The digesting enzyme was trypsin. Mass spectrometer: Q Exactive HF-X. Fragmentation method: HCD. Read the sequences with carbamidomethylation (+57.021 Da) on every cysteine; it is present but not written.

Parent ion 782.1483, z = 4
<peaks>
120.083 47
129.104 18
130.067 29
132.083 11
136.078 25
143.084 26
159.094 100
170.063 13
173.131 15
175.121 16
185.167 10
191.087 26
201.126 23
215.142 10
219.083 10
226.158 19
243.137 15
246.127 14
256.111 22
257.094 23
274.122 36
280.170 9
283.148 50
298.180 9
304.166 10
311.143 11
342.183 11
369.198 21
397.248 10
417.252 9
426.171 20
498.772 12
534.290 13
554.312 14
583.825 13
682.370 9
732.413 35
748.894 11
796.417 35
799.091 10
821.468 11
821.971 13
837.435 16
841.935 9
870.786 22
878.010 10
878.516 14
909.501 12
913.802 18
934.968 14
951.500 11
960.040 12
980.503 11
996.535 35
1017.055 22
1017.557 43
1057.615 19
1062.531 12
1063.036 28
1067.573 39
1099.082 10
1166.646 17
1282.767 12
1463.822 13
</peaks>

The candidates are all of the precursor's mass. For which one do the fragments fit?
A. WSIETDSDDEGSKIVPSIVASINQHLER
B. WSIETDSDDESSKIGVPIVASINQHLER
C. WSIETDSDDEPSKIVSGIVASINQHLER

Candidate A: WSIETDSDDEGSKIVPSIVASINQHLER.

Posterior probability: 99%
Marked peaks: 175.121: y_1, 304.166: y_2, 417.252: y_3, 554.312: y_4, 682.370: y_5, 796.417: y_6, 909.501: y_7, 996.535: y_8, 498.772: y_8^2, 1067.573: y_9, 534.290: y_9^2, 1166.646: y_10, 583.825: y_10^2, 1463.822: y_13, 732.413: y_13^2, 870.786: y_24^3, 913.802: y_25^3, 951.500: y_26^3, 980.503: y_27^3, 274.122: b_2, 256.111: b_2-H2O, 369.198: b_3-H2O, 246.127: a_2, 173.131: int(SI-CO), 201.126: int(SI), 215.142: int(IE-CO), 243.137: int(IE), 280.170: int(PSI-H2O), 298.180: int(PSI), 397.248: int(IVPS), 159.094: immonium W